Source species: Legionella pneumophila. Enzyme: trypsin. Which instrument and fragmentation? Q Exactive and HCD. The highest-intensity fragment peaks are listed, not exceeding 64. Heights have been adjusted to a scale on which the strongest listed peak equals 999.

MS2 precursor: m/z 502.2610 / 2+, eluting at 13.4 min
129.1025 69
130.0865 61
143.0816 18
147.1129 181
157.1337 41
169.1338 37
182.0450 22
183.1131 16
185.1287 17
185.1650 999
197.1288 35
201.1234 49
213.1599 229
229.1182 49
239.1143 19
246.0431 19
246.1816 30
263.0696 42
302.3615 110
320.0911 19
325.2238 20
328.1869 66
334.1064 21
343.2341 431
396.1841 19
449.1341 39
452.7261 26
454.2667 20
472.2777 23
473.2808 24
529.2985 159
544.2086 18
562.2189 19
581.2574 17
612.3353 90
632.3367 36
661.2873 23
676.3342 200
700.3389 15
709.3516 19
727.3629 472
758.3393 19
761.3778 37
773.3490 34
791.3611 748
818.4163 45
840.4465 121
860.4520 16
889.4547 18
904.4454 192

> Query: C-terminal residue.
Lysine [K].

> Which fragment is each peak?
y1 +K 147.1129 | y2 +V 246.1816 | y3 +P 343.2341 | y4 +E 472.2777 | y5 +G 529.2985 | y6 +M[Oxidation] 676.3342 | y7 +D 791.3611 | y7^2 396.1841 | y8 +L 904.4454 | y8^2 452.7261 | b2 +VL 213.1599 | b3 +D 328.1869 | b6 +M[Oxidation]GE 661.2873 | b7 +P 758.3393 | y1-H2O 129.1025 | y1-NH3 130.0865 | y3-H2O 325.2238 | y4-H2O 454.2667 | y6-CH4SO 612.3353 | y7-CH4SO 727.3629 | y7-H2O 773.3490 | y8-CH4SO 840.4465 | a2 185.1650 | int. PV-CO 169.1338 | int. PV 197.1288 | int. LD-CO 201.1234 | int. LD 229.1182 | int. DM[Oxidation] 263.0696 | int. DM[Oxidation]G 320.0911 | int. M[Oxidation]GE 334.1064 | int. DM[Oxidation]GE 449.1341

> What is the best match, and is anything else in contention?
VLDM[Oxidation]GEPVK - almost certain, 99%

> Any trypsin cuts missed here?
Zero.